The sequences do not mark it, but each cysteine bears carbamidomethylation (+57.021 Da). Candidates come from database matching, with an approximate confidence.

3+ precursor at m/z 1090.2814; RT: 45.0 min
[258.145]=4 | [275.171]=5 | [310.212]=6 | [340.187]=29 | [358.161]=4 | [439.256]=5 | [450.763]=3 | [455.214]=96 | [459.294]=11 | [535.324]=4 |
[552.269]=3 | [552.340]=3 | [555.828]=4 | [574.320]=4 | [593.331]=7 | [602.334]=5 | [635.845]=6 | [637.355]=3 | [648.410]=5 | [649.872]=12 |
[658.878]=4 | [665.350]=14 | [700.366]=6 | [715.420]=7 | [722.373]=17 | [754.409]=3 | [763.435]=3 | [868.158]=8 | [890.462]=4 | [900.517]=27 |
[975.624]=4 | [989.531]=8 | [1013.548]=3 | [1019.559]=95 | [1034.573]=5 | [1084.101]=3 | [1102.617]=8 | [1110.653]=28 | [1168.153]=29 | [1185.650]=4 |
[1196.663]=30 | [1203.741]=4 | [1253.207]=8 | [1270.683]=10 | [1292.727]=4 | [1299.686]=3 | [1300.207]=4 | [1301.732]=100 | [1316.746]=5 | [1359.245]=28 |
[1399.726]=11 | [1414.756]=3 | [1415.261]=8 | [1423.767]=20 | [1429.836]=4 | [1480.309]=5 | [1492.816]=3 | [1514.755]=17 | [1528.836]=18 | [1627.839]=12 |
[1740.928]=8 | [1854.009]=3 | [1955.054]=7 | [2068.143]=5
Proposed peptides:
  VIPLEDPLGPAVITLLLDECPLPTKDALQK (99%)
Modified residues: only the fixed ones | Share of listed intensity explained: 85% | Observed mass: 3267.822 Da
Marked peaks:
* 258.145 = y2-NH3
* 275.171 = y2
* 310.212 = b3
* 340.187 = int. PLE
* 358.161 = int. LED
* 450.763 = y8++
* 455.214 = int. PLED
* 459.294 = y4
* 535.324 = int. PLGPAV
* 552.269 = int. PLEDP
* 552.340 = b5
* 555.828 = y10++
* 574.320 = y5
* 635.845 = y11++
* 665.350 = int. PLEDPL
* 700.366 = y12++
* 900.517 = y8
* 1019.559 = y28+++
* 1034.573 = y18++
* 1084.101 = y19++
* 1102.617 = b11
* 1110.653 = y10
* 1168.153 = y21++
* 1196.663 = y22++
* 1253.207 = y23++
* 1270.683 = y11
* 1292.727 = y24-H2O++
* 1301.732 = y24++
* 1359.245 = y25++
* 1399.726 = y12
* 1414.756 = y26-H2O++
* 1415.261 = y26-NH3++
* 1423.767 = y26++
* 1480.309 = y27++
* 1514.755 = y13
* 1528.836 = y28++
* 1627.839 = y14
* 1740.928 = y15
* 1854.009 = y16
* 1955.054 = y17
* 2068.143 = y18

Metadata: Sample: Homo sapiens. The sample: strain: HEK293T; material: cells; treatment: control immunoprecipitation. The proteins underwent trypsin digestion. Dissociation method: HCD.